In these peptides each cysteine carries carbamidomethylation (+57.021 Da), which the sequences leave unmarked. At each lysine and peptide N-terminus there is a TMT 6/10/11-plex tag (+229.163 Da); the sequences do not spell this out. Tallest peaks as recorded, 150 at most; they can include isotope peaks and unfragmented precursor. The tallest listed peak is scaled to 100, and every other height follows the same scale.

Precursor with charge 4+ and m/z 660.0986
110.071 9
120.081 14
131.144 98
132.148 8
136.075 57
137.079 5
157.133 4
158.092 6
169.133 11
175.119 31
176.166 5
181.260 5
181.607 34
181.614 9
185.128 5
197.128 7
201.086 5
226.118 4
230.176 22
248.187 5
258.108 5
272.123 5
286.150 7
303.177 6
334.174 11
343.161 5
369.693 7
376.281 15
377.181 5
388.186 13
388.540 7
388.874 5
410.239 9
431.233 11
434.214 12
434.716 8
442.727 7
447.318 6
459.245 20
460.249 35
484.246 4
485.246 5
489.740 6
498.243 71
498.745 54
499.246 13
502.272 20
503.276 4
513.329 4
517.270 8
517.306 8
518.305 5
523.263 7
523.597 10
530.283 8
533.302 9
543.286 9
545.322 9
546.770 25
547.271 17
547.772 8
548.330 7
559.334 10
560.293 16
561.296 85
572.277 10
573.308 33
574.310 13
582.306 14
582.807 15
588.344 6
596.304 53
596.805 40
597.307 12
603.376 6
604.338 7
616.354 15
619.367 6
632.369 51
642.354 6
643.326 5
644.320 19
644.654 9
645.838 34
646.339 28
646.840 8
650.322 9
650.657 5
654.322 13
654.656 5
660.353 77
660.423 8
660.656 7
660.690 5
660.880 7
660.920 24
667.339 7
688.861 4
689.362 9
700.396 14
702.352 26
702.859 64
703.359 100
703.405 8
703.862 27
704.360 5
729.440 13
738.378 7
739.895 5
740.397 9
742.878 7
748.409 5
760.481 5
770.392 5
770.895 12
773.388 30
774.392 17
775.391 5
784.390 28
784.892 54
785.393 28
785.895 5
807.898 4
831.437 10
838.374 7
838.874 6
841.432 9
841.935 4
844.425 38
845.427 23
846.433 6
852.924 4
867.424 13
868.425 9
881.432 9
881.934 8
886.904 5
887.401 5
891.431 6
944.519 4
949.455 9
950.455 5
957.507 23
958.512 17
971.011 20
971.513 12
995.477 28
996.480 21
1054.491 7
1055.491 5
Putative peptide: NADHAEQPVVNYLLAAEAAQQR
Confidence in the match: 0.99
Lower-ranked matches: nothing close
Formula: C111[13C]4H182N33[15N]O37; Theoretical neutral mass: 2636.3510 Da; Explained intensity: 54%; Cleavages seen: 19 of 21; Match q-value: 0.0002; Precursor neutral mass: 2636.365 Da; Order not shown by the fragments: N1-D3
Annotation: 175.119 y1; 303.177 y2; 431.233 y3; 502.272 y4; 573.308 y5; 702.352 y6; 773.388 y7; 844.425 y8; 957.507 y9; 703.359 y19^3; 530.283 b3; 667.339 b4; 334.174 b4^2; 738.378 b5; 369.693 b5^2; 867.424 b6; 434.214 b6^2; 995.477 b7; 498.243 b7^2; 546.770 b8^2; 596.304 b9^2; 645.838 b10^2; 702.859 b11^2; 784.390 b12^2; 158.092 y1-NH3; 286.150 y2-NH3; 485.246 y4-NH3; 343.161 y6-NH3^2; 650.322 b4-NH3; 157.133 LA-CO internal; 169.133 PV-CO internal; 185.128 LA internal; 197.128 PV internal; 201.086 AE internal; 226.118 QP internal; 258.108 EQ internal; 272.123 AAE internal; 377.181 VNY internal; 410.239 PVVN internal; 110.071 H immonium; 136.075 Y immonium; 131.144 tag reporter; 132.148 tag reporter M+1; 137.079 Y immonium M+1; 434.716 b6^2 M+1; 498.745 b7^2 M+1; 499.246 b7^2 M+2; 503.276 y4 M+1; 547.271 b8^2 M+1; 547.772 b8^2 M+2; 574.310 y5 M+1; 596.805 b9^2 M+1; 597.307 b9^2 M+2; 646.339 b10^2 M+1; 646.840 b10^2 M+2; 774.392 y7 M+1; 775.391 y7 M+2; 845.427 y8 M+1; 846.433 y8 M+2; 868.425 b6 M+1; 958.512 y9 M+1; 996.480 b7 M+1

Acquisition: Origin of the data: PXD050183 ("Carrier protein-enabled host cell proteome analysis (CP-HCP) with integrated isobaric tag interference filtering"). Source organism: Escherichia coli. Sample conditions: strain: DH5-alpha; material: cell lysate digest; medium: LB broth. Digest: trypsin. Data were collected with HCD fragmentation on Orbitrap Fusion.